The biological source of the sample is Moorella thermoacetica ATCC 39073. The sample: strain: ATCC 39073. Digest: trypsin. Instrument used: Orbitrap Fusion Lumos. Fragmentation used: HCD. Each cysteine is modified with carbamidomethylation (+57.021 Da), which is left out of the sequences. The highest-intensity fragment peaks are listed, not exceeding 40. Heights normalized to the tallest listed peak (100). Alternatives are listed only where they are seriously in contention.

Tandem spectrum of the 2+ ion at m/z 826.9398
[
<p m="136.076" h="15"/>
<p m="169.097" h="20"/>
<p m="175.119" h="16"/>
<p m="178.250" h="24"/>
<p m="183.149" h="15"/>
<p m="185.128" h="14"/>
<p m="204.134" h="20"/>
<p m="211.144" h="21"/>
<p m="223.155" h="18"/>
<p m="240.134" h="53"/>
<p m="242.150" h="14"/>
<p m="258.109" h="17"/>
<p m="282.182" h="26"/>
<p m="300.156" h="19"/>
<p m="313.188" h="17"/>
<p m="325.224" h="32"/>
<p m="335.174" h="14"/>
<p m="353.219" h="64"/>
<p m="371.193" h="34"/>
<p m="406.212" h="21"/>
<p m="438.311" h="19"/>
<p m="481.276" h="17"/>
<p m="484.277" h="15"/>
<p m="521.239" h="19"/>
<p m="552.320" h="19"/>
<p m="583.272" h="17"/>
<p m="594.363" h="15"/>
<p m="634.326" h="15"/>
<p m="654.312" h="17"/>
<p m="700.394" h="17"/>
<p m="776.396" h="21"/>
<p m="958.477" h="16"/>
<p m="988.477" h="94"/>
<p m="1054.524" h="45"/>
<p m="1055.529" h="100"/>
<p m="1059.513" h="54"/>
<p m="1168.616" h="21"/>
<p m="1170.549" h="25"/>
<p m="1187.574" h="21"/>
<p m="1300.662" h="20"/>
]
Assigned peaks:
204.134 → y2
335.174 → y3
406.212 → y4
521.239 → y5
634.326 → y6
776.396 → y8
988.477 → y10
1059.513 → y11
1187.574 → y12
1300.662 → y13
211.144 → b2
282.182 → b3
353.219 → b4
594.363 → b6
1170.549 → y12-NH3
183.149 → a2
325.224 → a4
169.097 → int PA
185.128 → int AL
240.134 → int PAA
242.150 → int LQ
258.109 → int DAA
300.156 → int ALD
313.188 → int ALQ
371.193 → int DAAL
481.276 → int PAALQ
583.272 → int PDAALD
Proposed peptides: {"LPAALQAPDAALDAMGK": "99%"}
Monoisotopic mass: 1651.8603 Da; Mass error: +2.8 ppm; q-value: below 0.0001; Taxon: Moorella thermoacetica; Observed mass: 1651.865 Da